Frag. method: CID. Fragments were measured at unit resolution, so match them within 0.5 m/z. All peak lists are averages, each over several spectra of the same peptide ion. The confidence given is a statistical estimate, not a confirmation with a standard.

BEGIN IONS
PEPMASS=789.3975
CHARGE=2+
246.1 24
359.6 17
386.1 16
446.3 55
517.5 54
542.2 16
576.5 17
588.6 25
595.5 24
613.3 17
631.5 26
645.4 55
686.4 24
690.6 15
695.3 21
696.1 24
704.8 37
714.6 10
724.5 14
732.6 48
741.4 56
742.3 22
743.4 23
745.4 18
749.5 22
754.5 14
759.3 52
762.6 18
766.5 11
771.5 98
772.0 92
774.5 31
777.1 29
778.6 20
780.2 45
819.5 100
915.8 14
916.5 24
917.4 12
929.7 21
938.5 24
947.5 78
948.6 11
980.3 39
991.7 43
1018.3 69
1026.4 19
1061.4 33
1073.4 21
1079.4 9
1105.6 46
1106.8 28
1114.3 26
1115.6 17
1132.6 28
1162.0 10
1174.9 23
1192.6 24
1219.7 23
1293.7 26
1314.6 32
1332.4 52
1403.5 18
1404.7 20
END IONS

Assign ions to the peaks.
y2 +AR: 246.1
y4 +SI: 446.3
y5 +A: 517.5
y7 +GA: 645.4
y8 +S: 732.6
y9 +S: 819.5
y10 +Q: 947.5
y11 +A: 1018.3
y12 +S: 1105.6
y13 +S: 1192.6
y14 +T: 1293.7
y15(2+) +N: 704.8
b4: 386.1
b7 +SSA: 631.5
b8 +Q: 759.3
b12: 1061.4
b13 +A: 1132.6
b14 +S: 1219.7
b6-H2O: 542.2
b7-H2O: 613.3
b8-H2O: 741.4
b10-NH3: 916.5
b13-NH3: 1115.6
b15-H2O: 1314.6
precursor-H2O(2+): 780.2
b8-H2O M+1: 742.3
b10-NH3 M+1: 917.4
y10 M+1: 948.6

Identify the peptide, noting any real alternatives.
GINTSSAQSSGAASIAR (confident, 99%)

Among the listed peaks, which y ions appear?
y2, y4, y5, y7, y8, y9, y10, y11, y12, y13, y14 and y15.

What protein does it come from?
Glutathione hydrolase proenzyme 1 (ggt1, Q9US04), residues 2 to 18.

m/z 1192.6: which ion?
m/z 1192.6: y13, the last 13 residues (SSAQSSGAASIAR), charge 1+.